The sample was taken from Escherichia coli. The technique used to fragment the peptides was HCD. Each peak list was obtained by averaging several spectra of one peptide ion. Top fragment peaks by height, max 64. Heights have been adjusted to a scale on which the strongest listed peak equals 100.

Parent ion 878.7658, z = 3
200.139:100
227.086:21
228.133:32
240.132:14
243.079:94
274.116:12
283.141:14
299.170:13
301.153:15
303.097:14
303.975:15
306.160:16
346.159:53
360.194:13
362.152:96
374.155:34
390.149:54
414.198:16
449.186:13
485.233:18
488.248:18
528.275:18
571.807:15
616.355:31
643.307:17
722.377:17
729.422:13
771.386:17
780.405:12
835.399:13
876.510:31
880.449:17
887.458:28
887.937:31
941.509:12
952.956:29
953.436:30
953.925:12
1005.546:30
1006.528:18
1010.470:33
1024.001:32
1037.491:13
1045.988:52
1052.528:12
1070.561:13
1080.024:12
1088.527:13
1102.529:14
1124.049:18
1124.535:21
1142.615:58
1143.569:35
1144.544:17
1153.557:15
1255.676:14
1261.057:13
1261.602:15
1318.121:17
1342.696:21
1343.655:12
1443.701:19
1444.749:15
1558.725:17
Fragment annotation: {"y3": 360.194, "y4": 488.248, "y9^2+": 571.807, "y5": 616.355, "y12^2+": 722.377, "y6": 729.422, "y13-NH3^2+": 771.386, "y14-NH3^2+": 835.399, "y7": 876.510, "y15^2+": 887.458, "y16^2+": 952.956, "b17^2+": 953.436, "b17^2+ iso1": 953.925, "y8": 1005.546, "y17^2+": 1010.470, "y18-NH3^2+": 1037.491, "y18^2+": 1045.988, "y19^2+": 1102.529, "y9": 1142.615, "y20-NH3^2+": 1144.544, "y10": 1255.676, "y22^2+": 1261.057, "y11": 1342.696, "y12": 1443.701, "y13": 1558.725}
Best match: LTDTIADMSQDTSIHEFIKQNAR
Confidence: 99%
Also possible: -
Modified residues: none; Elemental formula: C111H180N32O40S; Calculated mass: 2633.2755 Da; Backbone bonds with an ion: 17 of 22; Source protein: Uncharacterized lipoprotein YajG (yajG, P0ADA5); Taxon: Escherichia coli; Order not shown by the fragments: T2-T4, S9-Q10, N21-R23